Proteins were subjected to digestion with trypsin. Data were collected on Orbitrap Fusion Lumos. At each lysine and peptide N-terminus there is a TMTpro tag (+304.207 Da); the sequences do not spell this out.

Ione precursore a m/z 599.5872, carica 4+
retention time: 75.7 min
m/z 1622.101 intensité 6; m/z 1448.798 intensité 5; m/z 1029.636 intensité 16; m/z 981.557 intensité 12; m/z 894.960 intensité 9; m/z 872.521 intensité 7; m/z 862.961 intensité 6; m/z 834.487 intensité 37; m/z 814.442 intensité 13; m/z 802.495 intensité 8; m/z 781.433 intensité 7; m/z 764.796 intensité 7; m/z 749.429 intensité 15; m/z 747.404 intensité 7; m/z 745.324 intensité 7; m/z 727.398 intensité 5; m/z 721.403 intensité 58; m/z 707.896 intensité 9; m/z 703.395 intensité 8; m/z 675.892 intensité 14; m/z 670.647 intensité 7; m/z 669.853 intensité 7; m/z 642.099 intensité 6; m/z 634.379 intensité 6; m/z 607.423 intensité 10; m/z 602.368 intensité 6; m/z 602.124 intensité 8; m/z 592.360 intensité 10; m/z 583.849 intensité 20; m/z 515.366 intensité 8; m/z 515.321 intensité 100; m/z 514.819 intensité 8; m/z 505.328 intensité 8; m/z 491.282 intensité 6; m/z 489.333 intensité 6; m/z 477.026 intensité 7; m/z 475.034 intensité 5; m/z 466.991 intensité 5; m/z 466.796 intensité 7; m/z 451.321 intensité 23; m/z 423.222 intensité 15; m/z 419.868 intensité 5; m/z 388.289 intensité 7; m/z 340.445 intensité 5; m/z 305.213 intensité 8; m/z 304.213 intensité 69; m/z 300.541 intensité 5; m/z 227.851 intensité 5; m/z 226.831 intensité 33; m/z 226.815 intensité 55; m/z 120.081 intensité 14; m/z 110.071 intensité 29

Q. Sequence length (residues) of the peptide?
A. 15 amino acid residues.

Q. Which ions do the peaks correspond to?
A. 607.423 y2 +KR; 304.213 y2^2+; 466.796 y5^2+ +PLD; 1029.636 y6 +P; 515.321 y6^2+; 583.849 y7^2+ +H; 634.379 y8^2+ +T; 707.896 y9^2+ +M[Oxidation]; 781.433 y10^2+ +F; 505.328 b2 +SL; 592.360 b3 +S; 721.403 b4 +E; 834.487 b5 +L; 981.557 b6 +F; 894.960 b13^2+; 675.892 y9-64^2+; 749.429 y10-64^2+; 703.395 b4-18; 423.222 int. PPLD; 110.071 Imm-H; 120.081 Imm-F; 305.213 cleaved tag

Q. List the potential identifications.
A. SLSELFM[Oxidation]THPPLDKR
Confidence: firm
Competing matches: none found

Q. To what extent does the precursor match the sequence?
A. With a calculated m/z of 599.5879, the error comes to -1.2 ppm.